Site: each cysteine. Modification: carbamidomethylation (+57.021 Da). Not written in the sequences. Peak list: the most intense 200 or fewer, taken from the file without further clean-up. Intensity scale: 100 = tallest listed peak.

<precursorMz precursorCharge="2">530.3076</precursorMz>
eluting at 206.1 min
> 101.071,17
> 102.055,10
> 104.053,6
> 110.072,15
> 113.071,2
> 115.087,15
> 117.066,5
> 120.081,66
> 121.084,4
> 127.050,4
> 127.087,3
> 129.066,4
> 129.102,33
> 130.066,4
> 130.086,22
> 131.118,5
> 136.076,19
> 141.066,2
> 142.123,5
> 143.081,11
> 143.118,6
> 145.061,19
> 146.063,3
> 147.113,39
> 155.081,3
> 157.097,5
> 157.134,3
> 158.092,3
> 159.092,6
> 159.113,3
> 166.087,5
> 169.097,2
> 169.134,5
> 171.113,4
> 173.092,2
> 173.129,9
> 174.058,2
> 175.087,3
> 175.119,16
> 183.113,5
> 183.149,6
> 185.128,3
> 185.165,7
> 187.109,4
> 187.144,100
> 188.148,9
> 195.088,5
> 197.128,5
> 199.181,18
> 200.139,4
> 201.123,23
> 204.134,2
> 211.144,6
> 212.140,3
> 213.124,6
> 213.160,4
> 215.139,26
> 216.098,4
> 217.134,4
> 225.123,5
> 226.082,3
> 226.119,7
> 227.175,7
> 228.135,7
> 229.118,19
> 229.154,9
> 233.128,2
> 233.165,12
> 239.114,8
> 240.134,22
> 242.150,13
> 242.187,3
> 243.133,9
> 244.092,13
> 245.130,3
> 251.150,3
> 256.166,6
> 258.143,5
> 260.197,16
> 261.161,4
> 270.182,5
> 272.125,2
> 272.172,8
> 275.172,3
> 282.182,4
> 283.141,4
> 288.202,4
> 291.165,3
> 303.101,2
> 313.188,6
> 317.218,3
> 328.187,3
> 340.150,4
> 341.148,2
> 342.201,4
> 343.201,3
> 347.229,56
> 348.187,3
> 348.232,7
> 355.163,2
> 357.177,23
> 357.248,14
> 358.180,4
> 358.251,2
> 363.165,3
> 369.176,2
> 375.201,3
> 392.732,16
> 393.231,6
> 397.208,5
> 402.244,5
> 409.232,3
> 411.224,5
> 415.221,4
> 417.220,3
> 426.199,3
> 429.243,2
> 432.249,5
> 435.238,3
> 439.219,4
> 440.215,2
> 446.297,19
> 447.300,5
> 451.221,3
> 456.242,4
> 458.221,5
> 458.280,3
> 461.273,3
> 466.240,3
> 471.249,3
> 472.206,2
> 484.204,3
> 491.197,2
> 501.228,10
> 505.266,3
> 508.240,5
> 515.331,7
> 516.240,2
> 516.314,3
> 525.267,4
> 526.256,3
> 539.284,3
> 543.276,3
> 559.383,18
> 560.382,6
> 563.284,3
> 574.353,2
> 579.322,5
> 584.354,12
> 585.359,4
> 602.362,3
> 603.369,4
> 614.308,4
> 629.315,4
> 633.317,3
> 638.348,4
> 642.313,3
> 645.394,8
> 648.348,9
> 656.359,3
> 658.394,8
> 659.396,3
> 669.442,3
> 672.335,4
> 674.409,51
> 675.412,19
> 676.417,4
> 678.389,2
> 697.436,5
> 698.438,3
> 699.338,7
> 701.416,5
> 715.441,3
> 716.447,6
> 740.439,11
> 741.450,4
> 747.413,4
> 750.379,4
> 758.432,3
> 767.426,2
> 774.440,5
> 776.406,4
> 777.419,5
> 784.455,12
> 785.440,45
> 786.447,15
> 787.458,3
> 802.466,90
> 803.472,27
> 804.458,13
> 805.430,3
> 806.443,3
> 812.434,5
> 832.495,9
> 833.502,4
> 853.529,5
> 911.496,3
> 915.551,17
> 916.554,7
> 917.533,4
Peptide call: [Carbamyl]-TIQDLVSLK
Posterior probability: 99%
Molecular formula: C46H82N12O16
Precursor error: +3.3 ppm
Share of listed intensity explained: 41%
Bonds covered: 8 of 8
Organism: Homo sapiens
Measured neutral mass: 1058.601 Da
Peak assignments: y7 802.47, y3 347.23, y6 674.41, y7-NH3 785.44, y1 147.11, y1-H2O 129.10, y7 13C 803.47, y4-NH3²⁺ 215.14, internal IQD 357.18, y1-NH3 130.09, b2-H2O 240.13, b1 145.06, y4 446.30, y6 13C 675.41, y5 559.38, y8 915.55, imm Q 101.07, y2 260.20, y7-H2O²⁺ 392.73, y7-NH3 13C 786.45, y7-H2O 784.46, b4 501.23, y8 13C 916.55, y3 13C 348.23, y7-H2O²⁺ 13C 393.23, y5 13C 560.38, b2 258.14, a1 117.07, y4 13C 447.30, b5 614.31, internal IQD 13C 358.18, internal QDLV 456.24, y6 13C2 676.42, internal DLVS 415.22, y7-NH3 13C2 787.46, internal DLV 328.19, y2-H2O 242.19, b1 13C 146.06, y8²⁺ 458.28, b4-NH3 484.20, b3-NH3 369.18

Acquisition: The sample comes from Homo sapiens. Conditions of this sample: material: cell line; strain: SNU119. The peptides come from proteins digested with trypsin. Ion dissociation was performed by HCD.